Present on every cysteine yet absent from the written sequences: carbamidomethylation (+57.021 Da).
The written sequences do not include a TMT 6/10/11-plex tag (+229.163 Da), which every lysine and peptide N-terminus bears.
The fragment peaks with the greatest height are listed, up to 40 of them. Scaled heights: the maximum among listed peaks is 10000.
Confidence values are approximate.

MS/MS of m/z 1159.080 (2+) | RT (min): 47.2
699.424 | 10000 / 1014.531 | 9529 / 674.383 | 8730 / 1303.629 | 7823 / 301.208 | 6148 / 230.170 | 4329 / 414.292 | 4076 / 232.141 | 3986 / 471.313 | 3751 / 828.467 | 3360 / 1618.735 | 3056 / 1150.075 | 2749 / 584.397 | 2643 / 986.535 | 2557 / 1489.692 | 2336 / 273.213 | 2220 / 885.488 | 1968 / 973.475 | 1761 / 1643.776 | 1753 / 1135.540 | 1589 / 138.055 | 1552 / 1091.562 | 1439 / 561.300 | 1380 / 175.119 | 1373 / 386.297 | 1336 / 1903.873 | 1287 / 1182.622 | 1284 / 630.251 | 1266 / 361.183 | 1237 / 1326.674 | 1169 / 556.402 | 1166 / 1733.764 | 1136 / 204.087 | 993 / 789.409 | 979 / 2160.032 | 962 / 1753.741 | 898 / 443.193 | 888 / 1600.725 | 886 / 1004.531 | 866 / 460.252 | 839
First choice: ALGLDEGEPAGSW[+15.9949]DLTVEGR, probability 0.90
Formula: C97[13C]4H158N25[15N]O36
Matched intensity: 93%
Cleavages seen: 17 of 19
Taxon: Mus musculus
Peak labels: 175.119: y1, 230.170: intact tag, 232.141: y2, 273.213: a1, 301.208: b1, 361.183: y3, 386.297: a2, 414.292: b2, 460.252: y4, 471.313: b3, 556.402: a4, 561.300: y5, 584.397: b4, 630.251: internal PAGSW[+15.9949]D, 674.383: y6, 699.424: b5, 789.409: y7, 828.467: b6, 885.488: b7, 973.475: y8-H2O, 986.535: a8, 1014.531: b8, 1135.540: y10, 1150.075: precursor-H2O++, 1182.622: b10, 1303.629: y12, 1326.674: b12, 1489.692: y14, 1600.725: y15-H2O, 1618.735: y15, 1643.776: b14, 1733.764: y16, 1903.873: y18

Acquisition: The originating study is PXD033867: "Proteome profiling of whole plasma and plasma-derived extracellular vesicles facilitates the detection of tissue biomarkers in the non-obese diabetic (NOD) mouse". The sample was prepared from Mus musculus. Protein digestion was performed with trypsin. Setup: Q Exactive HF, HCD.